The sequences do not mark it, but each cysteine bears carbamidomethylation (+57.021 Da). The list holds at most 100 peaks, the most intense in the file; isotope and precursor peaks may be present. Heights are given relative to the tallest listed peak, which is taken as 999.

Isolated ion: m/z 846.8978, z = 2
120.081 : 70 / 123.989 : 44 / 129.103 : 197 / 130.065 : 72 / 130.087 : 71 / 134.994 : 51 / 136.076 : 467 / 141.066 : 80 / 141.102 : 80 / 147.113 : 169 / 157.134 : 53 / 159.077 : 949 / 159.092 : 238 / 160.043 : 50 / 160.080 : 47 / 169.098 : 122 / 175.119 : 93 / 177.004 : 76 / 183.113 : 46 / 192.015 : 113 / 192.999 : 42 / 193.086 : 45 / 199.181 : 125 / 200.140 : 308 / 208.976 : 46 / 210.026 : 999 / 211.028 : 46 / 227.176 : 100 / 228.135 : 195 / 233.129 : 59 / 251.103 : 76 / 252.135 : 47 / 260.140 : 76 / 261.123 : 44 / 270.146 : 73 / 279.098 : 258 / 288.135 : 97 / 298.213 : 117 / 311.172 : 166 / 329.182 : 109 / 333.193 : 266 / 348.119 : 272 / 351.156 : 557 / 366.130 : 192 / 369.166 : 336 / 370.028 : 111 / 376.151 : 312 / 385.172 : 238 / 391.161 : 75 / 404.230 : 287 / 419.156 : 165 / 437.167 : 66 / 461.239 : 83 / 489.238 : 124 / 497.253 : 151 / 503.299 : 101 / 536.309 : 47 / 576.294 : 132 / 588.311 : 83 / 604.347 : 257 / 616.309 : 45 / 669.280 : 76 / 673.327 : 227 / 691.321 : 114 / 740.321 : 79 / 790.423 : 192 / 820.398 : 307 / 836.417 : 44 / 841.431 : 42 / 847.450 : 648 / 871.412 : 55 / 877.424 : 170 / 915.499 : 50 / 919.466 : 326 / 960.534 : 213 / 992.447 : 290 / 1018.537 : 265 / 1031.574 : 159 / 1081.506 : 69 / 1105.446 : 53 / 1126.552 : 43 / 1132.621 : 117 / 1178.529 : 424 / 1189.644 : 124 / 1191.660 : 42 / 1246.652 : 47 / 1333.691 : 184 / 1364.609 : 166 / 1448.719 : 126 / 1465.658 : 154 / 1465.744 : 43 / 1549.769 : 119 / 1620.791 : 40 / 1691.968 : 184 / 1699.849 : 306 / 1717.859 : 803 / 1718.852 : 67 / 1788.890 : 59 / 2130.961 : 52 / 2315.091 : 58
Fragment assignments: {"159.09": "Imm-W", "175.12": "y1", "200.14": "a2", "228.14": "b2", "311.17": "b3-H2O", "329.18": "b3", "497.25": "b4-H2O", "576.29": "y5", "691.32": "y6", "877.42": "y8", "992.45": "y9", "1178.53": "y10", "1364.61": "y11", "1465.66": "y12"}
Peptide call: NITWWDSVDCGAIR
Assignment confidence: good, 90%
Other candidates: none
PTMs: only the fixed ones; Formula: C74H109N21O23S; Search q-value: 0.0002; Precursor neutral mass: 1691.781 Da; Residues whose order the peaks leave open: N1-I2, S7-V8, C10-I13

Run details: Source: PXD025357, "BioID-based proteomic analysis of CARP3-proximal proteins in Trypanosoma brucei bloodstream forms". Organism(s): Trypanosoma brucei. Experimental condition: material: cells; time: bloodstream form. Digestion protease: trypsin. Instrument for these spectra: Q Exactive. Multiply charged fragments may be listed at their singly charged m/z, since the data were charge-deconvoluted.